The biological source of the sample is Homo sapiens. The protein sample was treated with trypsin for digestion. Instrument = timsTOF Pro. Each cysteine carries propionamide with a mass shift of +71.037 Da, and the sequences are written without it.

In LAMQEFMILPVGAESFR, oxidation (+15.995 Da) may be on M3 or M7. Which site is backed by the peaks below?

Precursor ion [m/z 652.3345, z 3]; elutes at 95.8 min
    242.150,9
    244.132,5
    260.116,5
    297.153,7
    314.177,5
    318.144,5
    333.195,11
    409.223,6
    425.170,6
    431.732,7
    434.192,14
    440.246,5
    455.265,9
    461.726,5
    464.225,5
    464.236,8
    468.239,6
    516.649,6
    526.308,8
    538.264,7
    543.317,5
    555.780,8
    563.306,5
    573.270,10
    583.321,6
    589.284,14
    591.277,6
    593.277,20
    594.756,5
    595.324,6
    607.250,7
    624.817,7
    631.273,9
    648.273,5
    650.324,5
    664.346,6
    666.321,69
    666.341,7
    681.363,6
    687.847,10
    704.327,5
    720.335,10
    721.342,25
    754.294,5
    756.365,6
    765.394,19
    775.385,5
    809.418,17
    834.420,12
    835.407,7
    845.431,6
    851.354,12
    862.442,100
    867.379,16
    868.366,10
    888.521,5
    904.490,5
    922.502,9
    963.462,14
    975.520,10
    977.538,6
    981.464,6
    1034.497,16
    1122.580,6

Looking at b5 at 573.270 and b6 at 720.335, the match is with M7, not with M3. The site turns out to be M7: LAMQEFM[+15.9949]ILPVGAESFR.

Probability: 98%
Identified fragments: 862.442 y8 | 666.321 y6 | 765.394 y7 | 867.379 b7 | 975.520 y9 | 720.335 b6 | 573.270 b5 | 538.264 y4 | 431.732 y8++ | 845.431 y8-NH3 | 591.277 y5-H2O | 409.223 y3
Further peaks fit a co-eluting peptide: ALGAAAAGPELAELQEMWK [z=3] - 242.150 b3 | 333.195 y2 | 455.265 b6 | 464.236 y3 | 583.321 b8 | 593.277 y4 | 809.418 b10 | 834.420 y6 | 922.502 b11 | 963.462 y7 | 1034.497 y8 | 1122.580 b13